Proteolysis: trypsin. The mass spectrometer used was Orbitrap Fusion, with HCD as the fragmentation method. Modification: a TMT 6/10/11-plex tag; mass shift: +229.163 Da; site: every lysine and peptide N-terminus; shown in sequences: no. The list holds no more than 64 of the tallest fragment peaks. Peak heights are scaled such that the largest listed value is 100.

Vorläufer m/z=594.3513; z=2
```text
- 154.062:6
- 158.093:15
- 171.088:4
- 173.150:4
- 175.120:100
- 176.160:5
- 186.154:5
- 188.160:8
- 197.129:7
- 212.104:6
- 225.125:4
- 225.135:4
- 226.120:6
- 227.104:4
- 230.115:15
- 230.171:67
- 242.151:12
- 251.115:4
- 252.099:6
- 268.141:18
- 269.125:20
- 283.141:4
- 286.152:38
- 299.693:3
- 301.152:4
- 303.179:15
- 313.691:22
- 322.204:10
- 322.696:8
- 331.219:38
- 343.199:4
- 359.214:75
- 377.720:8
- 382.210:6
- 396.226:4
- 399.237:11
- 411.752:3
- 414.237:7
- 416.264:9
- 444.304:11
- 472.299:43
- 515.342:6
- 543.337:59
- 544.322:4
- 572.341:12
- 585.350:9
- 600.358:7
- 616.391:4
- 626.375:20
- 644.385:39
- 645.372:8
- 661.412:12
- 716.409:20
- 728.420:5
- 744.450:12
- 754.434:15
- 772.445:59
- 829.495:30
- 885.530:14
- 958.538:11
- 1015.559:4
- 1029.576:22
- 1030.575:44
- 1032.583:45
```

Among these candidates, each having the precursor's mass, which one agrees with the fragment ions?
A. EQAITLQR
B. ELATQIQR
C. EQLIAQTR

B fits best.

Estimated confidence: high
Fragment annotation: y1 = 175.12, y2 = 303.18, y3 = 416.26, y4 = 544.32, y5 = 645.37, y6 = 716.41, y7 = 829.50, b1 = 359.21, b2 = 472.30, b3 = 543.34, b4 = 644.39, b5 = 772.45, b6 = 885.53, y1-NH3 = 158.09, y2-NH3 = 286.15, y3-NH3 = 399.24, b4-H2O = 626.38, b5-H2O = 754.43, a1 = 331.22, a2 = 444.30, a3 = 515.34, a4 = 616.39, a5 = 744.45, prec-H2O 2+ = 585.35, internal TQ-H2O = 212.10, internal TQ = 230.12, internal QI = 242.15, internal ATQ-H2O = 283.14, internal ATQ = 301.15, internal TQI = 343.20, internal LATQ = 414.24, whole tag = 230.17